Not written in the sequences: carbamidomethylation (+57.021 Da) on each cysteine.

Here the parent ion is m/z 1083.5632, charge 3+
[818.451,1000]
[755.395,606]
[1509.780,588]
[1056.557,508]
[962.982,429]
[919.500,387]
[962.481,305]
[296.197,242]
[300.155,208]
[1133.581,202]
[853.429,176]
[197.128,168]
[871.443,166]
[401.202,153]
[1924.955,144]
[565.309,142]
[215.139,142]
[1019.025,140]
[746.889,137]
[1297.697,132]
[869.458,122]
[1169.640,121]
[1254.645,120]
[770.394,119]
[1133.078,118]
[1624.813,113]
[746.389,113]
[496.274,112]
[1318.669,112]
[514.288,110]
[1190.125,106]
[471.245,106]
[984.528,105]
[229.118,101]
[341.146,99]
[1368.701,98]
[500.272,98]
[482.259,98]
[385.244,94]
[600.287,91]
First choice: ITVAEVEELVEIGELDPDQIHTPGVYVQR
ID confidence: very high
Molecular formula: C144H230N36O49; Mass error: +2.0 ppm; Matched intensity: 88%; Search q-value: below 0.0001
Fragment ions: 818.451 = y7+ | 755.395 = y13++ | 1509.780 = y13+ | 1056.557 = y9+ | 962.982 = y17++ M+1 | 919.500 = y8+ | 962.481 = y17++ | 296.197 = b3-H2O+ | 300.155 = internal VAE | 1133.581 = y20++ M+1 | 853.429 = b8-H2O+ | 197.128 = b2-H2O+ | 871.443 = b8+ | 401.202 = internal TVAE | 565.309 = y4+ | 215.139 = b2+ | 1019.025 = y18++ | 746.889 = y13-H2O++ M+1 | 1297.697 = y11+ | 1169.640 = y10+ | 1133.078 = y20++ | 1624.813 = y14+ | 746.389 = y13-H2O++ | 496.274 = b5-H2O+ | 1318.669 = y23++ | 514.288 = b5+ | 471.245 = internal VEEL | 984.528 = b9+ | 229.118 = internal EV | 341.146 = internal PDQ | 385.244 = b4+

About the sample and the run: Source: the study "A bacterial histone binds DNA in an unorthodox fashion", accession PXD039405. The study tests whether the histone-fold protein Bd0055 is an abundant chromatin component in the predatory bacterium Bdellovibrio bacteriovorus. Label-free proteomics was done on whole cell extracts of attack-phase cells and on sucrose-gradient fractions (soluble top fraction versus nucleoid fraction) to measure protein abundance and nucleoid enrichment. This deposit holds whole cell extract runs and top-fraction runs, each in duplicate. Recorded for this sample: organism: Bdellovibrio bacteriovorus; material: cells; extract: whole cell extract; method: Q Exactive, HCD, 120 min gradient. Proteins were digested with trypsin. Fragmented using HCD.